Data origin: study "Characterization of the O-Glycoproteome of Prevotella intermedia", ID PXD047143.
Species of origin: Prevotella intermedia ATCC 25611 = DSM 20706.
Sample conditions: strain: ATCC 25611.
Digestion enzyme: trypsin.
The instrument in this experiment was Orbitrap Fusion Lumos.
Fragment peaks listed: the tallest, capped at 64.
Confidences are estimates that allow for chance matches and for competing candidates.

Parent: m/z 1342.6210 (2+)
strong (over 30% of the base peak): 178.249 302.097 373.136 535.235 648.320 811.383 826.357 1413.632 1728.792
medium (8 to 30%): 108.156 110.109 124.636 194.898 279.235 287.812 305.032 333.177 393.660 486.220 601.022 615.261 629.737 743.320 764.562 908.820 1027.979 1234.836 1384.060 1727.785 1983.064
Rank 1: DGEALEQTISNLTNC(+57.02)NIYLSDADK
Confidence in the match: 0.90
Other possibilities: none in contention
Mods: carbamidomethylation on C15; Share of listed intensity explained: 61%; Observed mass: 2683.227 Da; Residues the ladder does not order: D1-E3, T8-I9, S10-L12, T13-I17, S20-D21, A22-K24
Identified fragments:
* 302.097 = b3+
* 333.177 = y3+
* 373.136 = b4+
* 486.220 = b5+
* 535.235 = y5+
* 615.261 = b6+
* 648.320 = y6+
* 743.320 = b7+
* 811.383 = y7+
* 826.357 = b8-H2O+
* 1413.632 = y12+
* 1727.785 = y15+
* 1728.792 = y15+ 13C